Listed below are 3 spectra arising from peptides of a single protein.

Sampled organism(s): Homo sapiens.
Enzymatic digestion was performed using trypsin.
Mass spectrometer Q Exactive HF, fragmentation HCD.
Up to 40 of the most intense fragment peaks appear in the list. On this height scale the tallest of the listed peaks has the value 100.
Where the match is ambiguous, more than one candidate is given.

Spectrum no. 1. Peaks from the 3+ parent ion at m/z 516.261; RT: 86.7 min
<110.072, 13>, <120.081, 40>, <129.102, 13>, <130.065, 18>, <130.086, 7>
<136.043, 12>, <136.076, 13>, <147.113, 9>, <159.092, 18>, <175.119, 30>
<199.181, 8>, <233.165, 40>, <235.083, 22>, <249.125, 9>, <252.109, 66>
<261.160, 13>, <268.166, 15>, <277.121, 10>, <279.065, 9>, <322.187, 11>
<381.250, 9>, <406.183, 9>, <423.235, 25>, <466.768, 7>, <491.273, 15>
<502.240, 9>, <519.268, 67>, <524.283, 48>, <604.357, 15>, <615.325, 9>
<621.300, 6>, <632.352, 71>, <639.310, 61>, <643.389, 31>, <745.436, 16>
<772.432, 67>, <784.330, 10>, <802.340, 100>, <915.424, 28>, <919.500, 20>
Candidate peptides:
#1 NHPGLLLM[Dioxidation]DTTFR (prob. 90%)
What each peak is: 110.072 = immonium H, 120.081 = immonium F, 175.119 = y1, 235.083 = b2-17, 249.125 = internal-TF, 252.109 = b2, 268.166 = internal-PGL, 277.121 = internal-LM[Dioxidation], 279.065 = internal-M[Dioxidation]D, 322.187 = y2, 381.250 = internal-PGLL, 406.183 = b4, 423.235 = y3, 491.273 = a5, 502.240 = b5-17, 519.268 = b5, 524.283 = y4, 604.357 = a6, 615.325 = b6-17, 621.300 = y5-18, 632.352 = b6, 639.310 = y5, 745.436 = b7, 784.330 = y6-18, 802.340 = y6, 915.424 = y7

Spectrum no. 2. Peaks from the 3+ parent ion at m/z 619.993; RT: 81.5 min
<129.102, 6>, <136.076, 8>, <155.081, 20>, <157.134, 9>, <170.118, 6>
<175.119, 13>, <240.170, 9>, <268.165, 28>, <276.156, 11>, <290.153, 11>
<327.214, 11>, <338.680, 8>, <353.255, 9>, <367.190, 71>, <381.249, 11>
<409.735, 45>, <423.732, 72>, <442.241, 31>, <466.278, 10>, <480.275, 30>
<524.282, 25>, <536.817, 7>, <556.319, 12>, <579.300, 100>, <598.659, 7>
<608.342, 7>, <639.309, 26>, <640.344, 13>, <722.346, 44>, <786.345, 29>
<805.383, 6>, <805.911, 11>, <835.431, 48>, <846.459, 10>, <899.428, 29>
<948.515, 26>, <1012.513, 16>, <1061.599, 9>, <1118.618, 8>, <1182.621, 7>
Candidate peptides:
#1 AVRN[Deamidated]HPGLLLM[Oxidation]DTTFR (prob. 98%)
What each peak is: 155.081 = internal-PG, 175.119 = y1, 268.165 = internal-PGL, 290.153 = b5(2+), 327.214 = b3, 338.680 = b6(2+), 367.190 = b7(2+), 381.249 = internal-PGLL, 423.732 = b8(2+), 442.241 = b4, 480.275 = b9(2+), 524.282 = y4, 536.817 = b10(2+), 579.300 = b5, 598.659 = prec-64(3+), 608.342 = y11-64(2+), 639.309 = y5, 640.344 = y11(2+), 722.346 = y6-64, 786.345 = y6, 835.431 = y14-18(2+), 846.459 = b8, 899.428 = y7, 948.515 = y8-64, 1012.513 = y8, 1061.599 = y9-64, 1118.618 = y10-64, 1182.621 = y10

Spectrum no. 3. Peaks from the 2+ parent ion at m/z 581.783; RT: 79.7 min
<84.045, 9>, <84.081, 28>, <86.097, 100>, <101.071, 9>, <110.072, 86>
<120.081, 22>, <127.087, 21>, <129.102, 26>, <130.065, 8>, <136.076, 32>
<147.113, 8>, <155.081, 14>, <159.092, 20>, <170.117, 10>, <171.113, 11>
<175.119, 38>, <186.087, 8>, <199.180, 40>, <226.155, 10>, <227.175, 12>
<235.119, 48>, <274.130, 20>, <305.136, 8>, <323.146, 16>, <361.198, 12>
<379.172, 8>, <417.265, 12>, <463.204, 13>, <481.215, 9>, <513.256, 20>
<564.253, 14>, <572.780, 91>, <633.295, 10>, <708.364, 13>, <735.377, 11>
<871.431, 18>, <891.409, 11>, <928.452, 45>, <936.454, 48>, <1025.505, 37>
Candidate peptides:
#1 HPGYGFLSER (prob. 99%)
What each peak is: 84.045 = immonium E-18, 86.097 = immonium L/I, 110.072 = immonium H, 120.081 = immonium F, 127.087 = internal-PG-28, 136.076 = immonium Y, 155.081 = internal-PG, 175.119 = y1, 235.119 = b2, 274.130 = b3-18, 513.256 = y9(2+), 572.780 = prec-18(2+), 708.364 = y6, 871.431 = y7, 928.452 = y8, 1025.505 = y9

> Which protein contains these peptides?
Pyruvate carboxylase, mitochondrial (PC, P11498).

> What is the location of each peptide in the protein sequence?
HPGYGFLSER (115-124), AVRNHPGLLLMDTTFR (556-571), NHPGLLLMDTTFR (559-571).

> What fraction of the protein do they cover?
Coverage: 26 of 1178 residues, 2%.